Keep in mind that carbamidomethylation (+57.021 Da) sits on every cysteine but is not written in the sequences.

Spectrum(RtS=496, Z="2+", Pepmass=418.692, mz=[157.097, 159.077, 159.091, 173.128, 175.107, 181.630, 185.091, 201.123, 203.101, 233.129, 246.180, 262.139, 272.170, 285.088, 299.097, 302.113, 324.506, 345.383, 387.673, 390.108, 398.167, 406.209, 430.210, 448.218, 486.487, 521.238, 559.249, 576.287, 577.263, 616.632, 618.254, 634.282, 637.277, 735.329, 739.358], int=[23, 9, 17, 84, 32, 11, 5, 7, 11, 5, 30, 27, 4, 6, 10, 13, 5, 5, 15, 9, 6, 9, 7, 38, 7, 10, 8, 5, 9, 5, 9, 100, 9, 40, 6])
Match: TTGEWDK, 0.99
PTMs: none
Calculated mass: 835.3712 Da
Intensity explained: 53%
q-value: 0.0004
Source protein: Pyruvate decarboxylase isozyme 1 (PDC1, P06169)
Protein positions: 514-520
Measured neutral mass: 835.369 Da
Assigned peaks:
- 159.077: TG internal
- 159.091: Imm-W
- 175.107: a2
- 185.091: b2-H2O
- 203.101: b2
- 262.139: y2
- 302.113: WD internal
- 430.210: y3-H2O
- 448.218: y3
- 559.249: y4-H2O
- 577.263: y4
- 634.282: y5
- 735.329: y6

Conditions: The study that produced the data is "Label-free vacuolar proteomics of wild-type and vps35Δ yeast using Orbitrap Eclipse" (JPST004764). Sample source (organism): Saccharomyces cerevisiae. The digestion used trypsin. Measured on Orbitrap Eclipse (HCD).